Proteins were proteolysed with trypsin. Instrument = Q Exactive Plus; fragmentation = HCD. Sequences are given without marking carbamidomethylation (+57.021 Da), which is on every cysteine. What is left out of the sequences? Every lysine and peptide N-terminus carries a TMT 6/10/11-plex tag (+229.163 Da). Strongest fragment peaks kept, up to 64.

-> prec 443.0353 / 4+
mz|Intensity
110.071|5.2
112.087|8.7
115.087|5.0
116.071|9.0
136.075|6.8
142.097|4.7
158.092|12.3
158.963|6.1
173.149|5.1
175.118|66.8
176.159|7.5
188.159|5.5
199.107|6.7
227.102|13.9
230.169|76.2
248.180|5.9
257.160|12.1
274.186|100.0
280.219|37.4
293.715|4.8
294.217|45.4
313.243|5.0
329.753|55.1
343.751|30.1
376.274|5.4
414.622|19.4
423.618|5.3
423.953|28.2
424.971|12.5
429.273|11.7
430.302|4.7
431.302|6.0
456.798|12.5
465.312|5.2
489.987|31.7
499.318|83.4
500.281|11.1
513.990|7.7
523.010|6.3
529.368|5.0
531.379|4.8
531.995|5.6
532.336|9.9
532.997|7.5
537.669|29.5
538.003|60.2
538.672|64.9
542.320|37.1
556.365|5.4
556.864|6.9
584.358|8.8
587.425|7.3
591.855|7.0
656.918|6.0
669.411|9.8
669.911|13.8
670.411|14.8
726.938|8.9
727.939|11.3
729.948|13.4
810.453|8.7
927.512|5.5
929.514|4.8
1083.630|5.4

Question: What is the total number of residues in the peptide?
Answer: The peptide is 9 residues long.

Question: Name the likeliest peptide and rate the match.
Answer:
- KVPEKPEVR, probability 0.99

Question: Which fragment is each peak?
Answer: 112.087 Imm-R-NH3; 158.092 y1-NH3+; 175.118 y1+; 199.107 internal-PE-CO; 227.102 internal-PE; 230.169 tag ion; 257.160 y2-NH3+; 274.186 y2+; 294.217 b1++; 343.751 b2++; 423.953 b5+++; 429.273 y5++; 456.798 b4++; 499.318 b7+++; 500.281 y4+; 532.336 b8+++; 542.320 y7++; 584.358 internal-PEK; 587.425 b1+; 591.855 y8++; 810.453 internal-PEKPE; 1083.630 y7+

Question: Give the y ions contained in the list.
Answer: y1, y2, y4, y5, y7 and y8.

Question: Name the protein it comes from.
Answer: Spliceosome associated factor 3, U4/U6 recycling protein (Sart3, Q9JLI8), residues 882 to 890.

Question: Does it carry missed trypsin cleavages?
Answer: Missed sites: 1, after K1.

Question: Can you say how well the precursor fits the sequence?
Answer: The deviation from the calculated m/z of 443.0368 is -3.3 ppm.